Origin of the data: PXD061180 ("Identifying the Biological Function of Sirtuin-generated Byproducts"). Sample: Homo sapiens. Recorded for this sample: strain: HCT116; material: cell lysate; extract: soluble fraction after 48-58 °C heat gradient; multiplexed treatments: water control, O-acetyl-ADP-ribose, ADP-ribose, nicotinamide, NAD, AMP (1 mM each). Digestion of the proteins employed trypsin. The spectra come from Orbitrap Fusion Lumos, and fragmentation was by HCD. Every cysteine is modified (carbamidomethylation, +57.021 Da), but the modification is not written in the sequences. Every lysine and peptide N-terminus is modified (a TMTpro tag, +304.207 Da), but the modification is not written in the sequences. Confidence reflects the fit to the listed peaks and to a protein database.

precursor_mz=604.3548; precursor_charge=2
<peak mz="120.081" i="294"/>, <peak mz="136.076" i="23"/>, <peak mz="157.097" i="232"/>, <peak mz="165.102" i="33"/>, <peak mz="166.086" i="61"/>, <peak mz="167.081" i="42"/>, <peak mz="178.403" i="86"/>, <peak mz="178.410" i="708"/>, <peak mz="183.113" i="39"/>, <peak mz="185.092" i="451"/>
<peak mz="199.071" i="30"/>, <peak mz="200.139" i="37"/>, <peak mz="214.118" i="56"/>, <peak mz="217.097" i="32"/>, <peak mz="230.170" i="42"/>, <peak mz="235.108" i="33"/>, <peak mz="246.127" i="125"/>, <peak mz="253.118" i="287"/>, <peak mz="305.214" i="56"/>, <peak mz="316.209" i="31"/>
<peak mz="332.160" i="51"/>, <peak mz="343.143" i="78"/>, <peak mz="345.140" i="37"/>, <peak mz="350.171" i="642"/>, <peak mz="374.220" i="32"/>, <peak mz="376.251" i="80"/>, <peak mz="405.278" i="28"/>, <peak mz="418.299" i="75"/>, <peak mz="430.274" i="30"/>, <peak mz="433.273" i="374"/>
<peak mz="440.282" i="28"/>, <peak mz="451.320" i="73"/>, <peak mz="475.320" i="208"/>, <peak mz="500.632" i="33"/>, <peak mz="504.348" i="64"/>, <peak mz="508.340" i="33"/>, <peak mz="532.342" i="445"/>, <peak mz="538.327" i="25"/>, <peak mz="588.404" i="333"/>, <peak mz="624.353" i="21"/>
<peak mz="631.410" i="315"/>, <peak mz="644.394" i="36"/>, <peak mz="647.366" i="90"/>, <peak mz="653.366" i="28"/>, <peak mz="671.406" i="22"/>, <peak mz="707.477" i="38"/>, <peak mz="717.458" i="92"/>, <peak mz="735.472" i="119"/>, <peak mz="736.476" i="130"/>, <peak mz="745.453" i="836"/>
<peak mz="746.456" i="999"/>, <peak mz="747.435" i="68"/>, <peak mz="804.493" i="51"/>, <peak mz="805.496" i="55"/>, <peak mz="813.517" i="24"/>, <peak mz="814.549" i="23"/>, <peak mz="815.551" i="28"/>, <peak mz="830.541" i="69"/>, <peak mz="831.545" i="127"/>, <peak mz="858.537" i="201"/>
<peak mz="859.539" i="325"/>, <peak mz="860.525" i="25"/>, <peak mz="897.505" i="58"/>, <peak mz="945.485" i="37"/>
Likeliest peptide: QVVNIPSF
Estimated probability: 0.99
Next best: none close
PTMs: only the fixed ones; Calculated monoisotopic mass: 1206.6933 Da; Error: +1.4 ppm; Explained intensity: 42%; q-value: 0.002; Protein's organism: Homo sapiens; Neutral mass: 1206.695 Da; Specificity: one end was not made by the enzyme; Order not fixed by the main ion series: none
Peak assignments:
ion	m/z
b4+	745.453
y3+	350.171
b2+	532.342
b1+	433.273
b3+	631.410
immonium F	120.081
y2+	253.118
b5+	858.537
a4+	717.458
a5+	830.541
a2+	504.348
y1+	166.086
cleaved tag	305.214
y3-H2O+	332.160
y2-H2O+	235.108
a1+	405.278